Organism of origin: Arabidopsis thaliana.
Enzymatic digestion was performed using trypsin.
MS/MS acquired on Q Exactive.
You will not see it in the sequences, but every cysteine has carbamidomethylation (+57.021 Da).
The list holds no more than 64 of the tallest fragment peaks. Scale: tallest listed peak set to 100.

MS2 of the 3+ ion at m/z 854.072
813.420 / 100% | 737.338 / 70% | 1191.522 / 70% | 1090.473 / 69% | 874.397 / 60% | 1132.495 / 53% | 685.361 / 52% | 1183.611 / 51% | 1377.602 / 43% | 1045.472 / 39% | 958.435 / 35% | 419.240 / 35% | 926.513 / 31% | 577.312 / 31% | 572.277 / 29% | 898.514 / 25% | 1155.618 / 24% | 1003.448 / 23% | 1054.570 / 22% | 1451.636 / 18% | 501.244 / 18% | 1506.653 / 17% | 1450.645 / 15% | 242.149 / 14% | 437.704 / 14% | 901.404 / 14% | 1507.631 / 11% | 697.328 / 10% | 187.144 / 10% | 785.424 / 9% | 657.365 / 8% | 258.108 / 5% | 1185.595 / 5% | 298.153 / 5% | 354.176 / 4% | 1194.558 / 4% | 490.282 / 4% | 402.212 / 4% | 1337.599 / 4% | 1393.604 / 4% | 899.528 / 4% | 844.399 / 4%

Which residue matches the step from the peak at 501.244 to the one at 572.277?
A residue mass of 71.037, that of alanine (A), matches the observed gap of 71.033.

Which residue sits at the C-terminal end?
The residue is arginine (R).

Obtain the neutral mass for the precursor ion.
Subtract 1.00728 from the m/z and multiply the result by 3: 2559.194 Da.

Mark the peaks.
242.149 is int LQ; 258.108 is int QE; 402.212 is y3-NH3; 419.240 is y3; 437.704 is y7^2; 490.282 is y4; 501.244 is b4; 572.277 is b5; 577.312 is y5; 657.365 is a6; 685.361 is b6; 737.338 is y6; 785.424 is a7; 813.420 is b7; 874.397 is y7; 898.514 is a8; 926.513 is b8; 1003.448 is y8; 1054.570 is b9; 1090.473 is y9; 1155.618 is a10; 1183.611 is b10; 1191.522 is y10; 1377.602 is y11; 1506.653 is y12

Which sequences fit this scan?
- SRQEALQLQEWTSEHCSAPFR (near certain)
Probable co-eluting peptide: GSLGGGFSSGGFSGGSFSR, 2+, precursor 854.39. Ions: 697.328 is y7; 844.399 is y8; 958.435 is y10; 1045.472 is y11; 1450.645 is y16